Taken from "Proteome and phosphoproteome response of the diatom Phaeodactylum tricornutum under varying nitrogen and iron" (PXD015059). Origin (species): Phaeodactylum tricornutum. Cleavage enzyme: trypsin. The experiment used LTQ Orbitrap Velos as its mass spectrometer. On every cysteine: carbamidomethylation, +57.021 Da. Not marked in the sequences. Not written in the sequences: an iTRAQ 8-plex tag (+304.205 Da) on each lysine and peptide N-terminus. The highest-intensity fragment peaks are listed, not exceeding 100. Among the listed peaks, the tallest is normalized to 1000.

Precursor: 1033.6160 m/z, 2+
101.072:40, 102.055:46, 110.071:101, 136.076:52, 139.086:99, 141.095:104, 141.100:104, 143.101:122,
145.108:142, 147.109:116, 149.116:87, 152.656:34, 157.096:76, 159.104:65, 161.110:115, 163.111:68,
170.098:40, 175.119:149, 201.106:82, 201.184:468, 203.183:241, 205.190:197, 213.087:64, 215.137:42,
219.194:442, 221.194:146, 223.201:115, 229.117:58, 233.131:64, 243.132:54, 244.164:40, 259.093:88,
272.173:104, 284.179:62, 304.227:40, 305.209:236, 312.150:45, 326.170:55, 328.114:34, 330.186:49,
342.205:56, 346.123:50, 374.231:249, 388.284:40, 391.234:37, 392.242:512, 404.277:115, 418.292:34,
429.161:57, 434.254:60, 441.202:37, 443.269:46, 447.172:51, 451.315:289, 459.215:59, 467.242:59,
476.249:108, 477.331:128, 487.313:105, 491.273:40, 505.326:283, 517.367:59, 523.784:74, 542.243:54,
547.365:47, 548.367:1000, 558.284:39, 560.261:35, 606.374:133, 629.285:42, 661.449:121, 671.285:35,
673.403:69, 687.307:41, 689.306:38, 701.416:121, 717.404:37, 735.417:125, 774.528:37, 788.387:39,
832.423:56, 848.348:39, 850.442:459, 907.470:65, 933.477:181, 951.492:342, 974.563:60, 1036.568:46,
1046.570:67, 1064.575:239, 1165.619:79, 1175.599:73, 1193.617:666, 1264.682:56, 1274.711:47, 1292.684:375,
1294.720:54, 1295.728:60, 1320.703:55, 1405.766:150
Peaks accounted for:
mz,ion
102.06,E immonium
215.14,internal IT
229.12,internal EV
243.13,internal LE
305.21,tag ion
328.11,internal TED-H2O
346.12,internal TED
392.24,b_1+
447.17,internal TEDT
451.32,y_1+
477.33,a_2+
487.31,b_2-H2O+
505.33,b_2+
548.37,y_2+
606.37,b_3+
661.45,y_3+
717.40,b_4-H2O+
735.42,b_4+
774.53,y_4+
832.42,b_5-H2O+
850.44,b_5+
933.48,b_6-H2O+
951.49,b_6+
1046.57,b_7-H2O+
1064.58,b_7+
1165.62,a_8+
1175.60,b_8-H2O+
1193.62,b_8+
1264.68,a_9+
1292.68,b_9+
1405.77,b_10+
Ranking:
1. SITEDTLEVLLPK: 99%
Mods: only the fixed ones; Molecular formula: C79[13C]14H160N20[15N]2O29; Precursor mass error: +2.1 ppm; Order not shown by the fragments: none